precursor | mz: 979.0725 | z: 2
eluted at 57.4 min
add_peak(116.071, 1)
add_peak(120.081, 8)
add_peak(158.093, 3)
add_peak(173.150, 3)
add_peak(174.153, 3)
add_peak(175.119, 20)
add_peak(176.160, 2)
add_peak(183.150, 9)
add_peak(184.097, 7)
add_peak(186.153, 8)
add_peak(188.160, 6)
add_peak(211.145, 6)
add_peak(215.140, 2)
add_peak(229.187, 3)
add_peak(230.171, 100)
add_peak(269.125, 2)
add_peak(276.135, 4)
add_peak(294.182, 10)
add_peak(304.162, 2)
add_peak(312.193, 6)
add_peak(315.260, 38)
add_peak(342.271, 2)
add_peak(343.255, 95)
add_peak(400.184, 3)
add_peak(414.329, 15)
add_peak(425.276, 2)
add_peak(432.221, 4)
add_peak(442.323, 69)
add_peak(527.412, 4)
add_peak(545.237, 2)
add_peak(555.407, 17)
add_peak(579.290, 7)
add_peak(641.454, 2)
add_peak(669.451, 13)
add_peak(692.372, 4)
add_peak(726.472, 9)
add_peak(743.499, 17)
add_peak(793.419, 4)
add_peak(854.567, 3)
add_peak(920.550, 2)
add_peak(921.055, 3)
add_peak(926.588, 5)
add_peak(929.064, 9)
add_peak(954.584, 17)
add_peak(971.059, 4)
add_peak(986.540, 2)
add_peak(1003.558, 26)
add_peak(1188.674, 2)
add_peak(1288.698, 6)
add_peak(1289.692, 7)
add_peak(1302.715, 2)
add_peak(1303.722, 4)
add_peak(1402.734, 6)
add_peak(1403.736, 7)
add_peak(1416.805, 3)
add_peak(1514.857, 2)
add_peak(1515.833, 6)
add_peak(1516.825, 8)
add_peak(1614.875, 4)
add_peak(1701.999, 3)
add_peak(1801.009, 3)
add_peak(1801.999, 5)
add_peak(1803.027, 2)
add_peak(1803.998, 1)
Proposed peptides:
#1 [TMT6plex]-LVINGK[Succinyl]PITIFQER	highly likely, 90%
PTMs: a TMT 6/10/11-plex tag on the N-terminus and succinylation on K6 | Molecular formula: C87[13C]4H150N21[15N]O25 | Error: +2.9 ppm | Bonds covered: 12 of 13 | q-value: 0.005 | Neutral mass: 1956.130 Da | Residues whose order the peaks leave open: P7-I8
Peak annotations: 175.12 = y1, 304.16 = y2, 432.22 = y3, 579.29 = y4, 692.37 = y5, 793.42 = y6, 1003.56 = y8, 1288.70 = y10, 1402.73 = y11, 1614.88 = y13, 343.26 = b1, 442.32 = b2, 555.41 = b3, 669.45 = b4, 726.47 = b5, 954.58 = b6, 158.09 = y1-NH3, 986.54 = y8-NH3, 315.26 = a1, 414.33 = a2, 527.41 = a3, 641.45 = a4, 926.59 = a6, 183.15 = int PI-CO, 211.15 = int PI, 215.14 = int IT, 276.14 = int FQ, 294.18 = int PIT-H2O, 312.19 = int PIT, 400.18 = int NGK[Succinyl], 425.28 = int PITI, 120.08 = imm(F), 230.17 = tag ion, 1289.69 = y10 M+1, 1403.74 = y11 M+1

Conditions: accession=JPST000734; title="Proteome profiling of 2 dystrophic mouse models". The biological source of the sample is Mus musculus. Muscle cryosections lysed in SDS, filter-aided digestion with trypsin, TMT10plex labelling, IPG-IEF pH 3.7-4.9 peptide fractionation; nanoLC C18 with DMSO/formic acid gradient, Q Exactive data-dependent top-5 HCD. Sample conditions: strain: C57BL/6 background; material: tibialis anterior muscle; health: mixed: healthy and Duchenne muscular dystrophy models; time: 16 weeks of age; multiplexed genotypes: wild type, mdx, mdx52 (3 mice each); fraction: IEF fraction 57. The protein sample was treated with trypsin for digestion. Acquisition: HCD on Q Exactive.